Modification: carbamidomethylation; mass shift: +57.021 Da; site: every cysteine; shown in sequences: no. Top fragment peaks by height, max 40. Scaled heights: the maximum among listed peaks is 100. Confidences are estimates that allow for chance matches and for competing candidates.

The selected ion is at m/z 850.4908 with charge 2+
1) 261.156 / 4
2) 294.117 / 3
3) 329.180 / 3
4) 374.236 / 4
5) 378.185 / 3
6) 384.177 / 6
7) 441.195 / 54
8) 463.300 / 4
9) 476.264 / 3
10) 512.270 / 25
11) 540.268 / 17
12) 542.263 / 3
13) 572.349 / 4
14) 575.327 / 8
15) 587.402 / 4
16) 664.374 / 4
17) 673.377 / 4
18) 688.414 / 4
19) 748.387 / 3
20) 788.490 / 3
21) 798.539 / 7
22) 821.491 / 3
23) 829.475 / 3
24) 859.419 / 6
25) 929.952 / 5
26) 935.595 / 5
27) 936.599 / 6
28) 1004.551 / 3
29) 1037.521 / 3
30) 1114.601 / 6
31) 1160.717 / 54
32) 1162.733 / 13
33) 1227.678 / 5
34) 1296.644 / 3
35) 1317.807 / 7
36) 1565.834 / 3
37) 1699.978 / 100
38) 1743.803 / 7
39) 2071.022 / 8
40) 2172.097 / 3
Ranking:
* [+26.0157]-IEDGVPQHLVLVLGGK 0.90
Modifications: an acetaldehyde adduct on the N-terminus; Theoretical neutral mass: 1698.9669 Da; Matched intensity: 75%; Backbone bonds with an ion: 9 of 15; Source protein: Collagen alpha-3(VI) chain (COL6A3, P12111); Residues: 1536-1551; Measured neutral mass: 1698.967 Da
Peak annotations: 1699.978 p; 1160.717 y11; 441.195 b4; 512.270 a5; 540.268 b5; 575.327 internal PQHLV; 798.539 y8; 384.177 b3; 1114.601 b10; 1227.678 b11; 935.595 y9; 261.156 y3; 688.414 internal PQHLVL; 463.300 internal HLVL; 572.349 y11-NH3 2+; 374.236 y4; 476.264 internal PQHL

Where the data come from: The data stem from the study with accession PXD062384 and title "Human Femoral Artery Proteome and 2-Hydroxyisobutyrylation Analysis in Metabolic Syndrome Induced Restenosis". The sample analysed here came from Homo sapiens. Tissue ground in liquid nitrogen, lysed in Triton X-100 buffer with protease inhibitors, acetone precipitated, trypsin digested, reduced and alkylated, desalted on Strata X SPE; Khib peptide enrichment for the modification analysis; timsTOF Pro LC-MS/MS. Peptides were produced with trypsin as the protease. The peptides were measured on timsTOF Pro. Where isotope peaks gave a fragment's charge, it was converted to its singly charged m/z.